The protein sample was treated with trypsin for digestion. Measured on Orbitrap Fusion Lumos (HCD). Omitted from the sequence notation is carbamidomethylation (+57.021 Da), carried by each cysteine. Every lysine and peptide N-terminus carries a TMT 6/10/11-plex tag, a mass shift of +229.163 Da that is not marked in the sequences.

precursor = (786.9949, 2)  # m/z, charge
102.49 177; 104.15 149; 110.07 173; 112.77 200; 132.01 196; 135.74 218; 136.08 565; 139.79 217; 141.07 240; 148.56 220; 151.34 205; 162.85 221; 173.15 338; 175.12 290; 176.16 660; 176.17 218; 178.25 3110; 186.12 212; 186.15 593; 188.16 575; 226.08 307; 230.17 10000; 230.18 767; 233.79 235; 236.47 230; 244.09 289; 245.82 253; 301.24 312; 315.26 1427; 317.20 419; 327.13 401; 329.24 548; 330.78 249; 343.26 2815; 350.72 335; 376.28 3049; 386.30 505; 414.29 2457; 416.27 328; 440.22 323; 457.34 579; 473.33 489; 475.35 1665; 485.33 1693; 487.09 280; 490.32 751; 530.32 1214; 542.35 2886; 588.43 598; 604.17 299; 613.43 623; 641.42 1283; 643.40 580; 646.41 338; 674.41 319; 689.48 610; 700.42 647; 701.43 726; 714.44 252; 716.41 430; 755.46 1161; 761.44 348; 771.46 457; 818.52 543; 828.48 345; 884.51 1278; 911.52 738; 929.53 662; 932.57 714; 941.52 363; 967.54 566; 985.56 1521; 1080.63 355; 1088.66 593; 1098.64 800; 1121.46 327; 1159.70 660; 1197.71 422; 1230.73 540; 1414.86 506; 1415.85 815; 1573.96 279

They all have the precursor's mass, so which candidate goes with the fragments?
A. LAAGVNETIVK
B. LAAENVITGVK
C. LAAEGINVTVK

Candidate A, LAAGVNETIVK. The b and y ions that match come to 19 for A, 10 for B and 10 for C.

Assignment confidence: firm
Annotation: 226.08 (internal NE-H2O), 230.17 (intact tag), 244.09 (internal NE), 315.26 (a1), 343.26 (b1), 376.28 (y1), 386.30 (a2), 414.29 (b2), 457.34 (a3), 475.35 (y2), 485.33 (b3), 542.35 (b4), 588.43 (y3), 613.43 (a5), 641.42 (b5), 689.48 (y4), 755.46 (b6), 818.52 (y5), 884.51 (b7), 932.57 (y6), 967.54 (b8-H2O), 985.56 (b8), 1080.63 (b9-H2O), 1088.66 (y8), 1098.64 (b9), 1159.70 (y9), 1197.71 (b10), 1230.73 (y10)